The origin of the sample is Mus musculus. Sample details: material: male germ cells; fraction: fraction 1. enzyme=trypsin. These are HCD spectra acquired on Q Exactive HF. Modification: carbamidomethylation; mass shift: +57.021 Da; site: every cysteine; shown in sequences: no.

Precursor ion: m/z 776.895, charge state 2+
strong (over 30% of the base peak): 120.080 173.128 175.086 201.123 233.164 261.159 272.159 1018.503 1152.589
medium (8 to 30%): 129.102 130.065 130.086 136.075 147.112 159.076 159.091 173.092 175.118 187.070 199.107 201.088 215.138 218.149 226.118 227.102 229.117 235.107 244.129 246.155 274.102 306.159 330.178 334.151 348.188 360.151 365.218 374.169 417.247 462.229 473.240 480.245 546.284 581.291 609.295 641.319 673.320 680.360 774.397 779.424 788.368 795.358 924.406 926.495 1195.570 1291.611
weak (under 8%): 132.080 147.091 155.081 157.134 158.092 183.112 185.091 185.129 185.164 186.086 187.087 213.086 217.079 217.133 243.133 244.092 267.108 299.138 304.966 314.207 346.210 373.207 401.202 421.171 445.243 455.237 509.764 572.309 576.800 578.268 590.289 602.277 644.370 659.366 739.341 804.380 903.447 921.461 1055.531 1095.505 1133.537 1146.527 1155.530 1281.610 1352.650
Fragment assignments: y1 +K at 147.11, y2 +A at 218.15, y3 +F at 365.22, y4 +D at 480.25, y5 +T at 581.29, y6 +V at 680.36, y7 +V at 779.42, y8 +F at 926.50, y9 +E at 1055.53, y10 +P at 1152.59, y10²⁺ at 576.80, y11²⁺ +E at 641.32, b2 +SL at 201.12, b3 +A at 272.16, b4 +E at 401.20, y1-H2O at 129.10, y1-NH3 at 130.09, y3-NH3 at 348.19, y4-H2O at 462.23, y8-NH3²⁺ at 455.24, b2-H2O at 183.11, a2 at 173.13, a4 at 373.21, internal FVV at 346.21, internal PEF at 374.17, internal PEFV at 473.24, internal PEFVV at 572.31, imm. F at 120.08
Best match: SLAEPEFVVTDFAK (99%)
Modifications: none
Calculated monoisotopic mass: 1551.7821 Da
Matched intensity: 43%
Bonds covered: 12 of 13
Source protein: Ubiquitin-like modifier-activating enzyme 1 Y (Uba1y, P31254)
Location: 308-321
Organism: Mus musculus
Order not fixed by the main ion series: S1-L2